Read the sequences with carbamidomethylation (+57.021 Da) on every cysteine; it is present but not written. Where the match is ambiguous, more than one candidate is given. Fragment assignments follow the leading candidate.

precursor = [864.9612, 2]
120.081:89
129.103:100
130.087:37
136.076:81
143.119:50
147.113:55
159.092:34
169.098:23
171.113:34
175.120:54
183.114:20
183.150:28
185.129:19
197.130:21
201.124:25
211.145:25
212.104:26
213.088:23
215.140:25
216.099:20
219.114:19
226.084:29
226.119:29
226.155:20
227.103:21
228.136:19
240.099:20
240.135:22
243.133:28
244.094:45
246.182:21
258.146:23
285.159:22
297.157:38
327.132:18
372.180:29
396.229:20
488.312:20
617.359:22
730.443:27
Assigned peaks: 129.103 = y1-H2O | 130.087 = y1-NH3 | 143.119 = a2 | 147.113 = y1 | 171.113 = b2 | 246.182 = y2 | 285.159 = b3 | 372.180 = int(LEE) | 488.312 = y4 | 617.359 = y5 | 730.443 = y6
Sequence: GINETEQQVLEEIVK
ID confidence: 99%
Chemical formula: C74H125N19O28; Error: +7.9 ppm; Protein match: Acyl-CoA synthetase short-chain family member 3, mitochondrial (ACSS3, H0V0W5); Location: 602-616; Protein's organism: Cavia porcellus

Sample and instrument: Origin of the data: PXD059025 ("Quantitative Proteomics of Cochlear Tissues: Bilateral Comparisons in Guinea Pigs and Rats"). Species listed for the study: Rattus norvegicus and Cavia porcellus. Conditions of this sample: run type: fraction series; material: cochlea (whole tissue); health: healthy; extract: SDS-PAGE in-gel trypsin digest; fraction: gel slice 4. Proteolysis was carried out with trypsin. The instrument was Q Exactive, and the fragmentation method was HCD.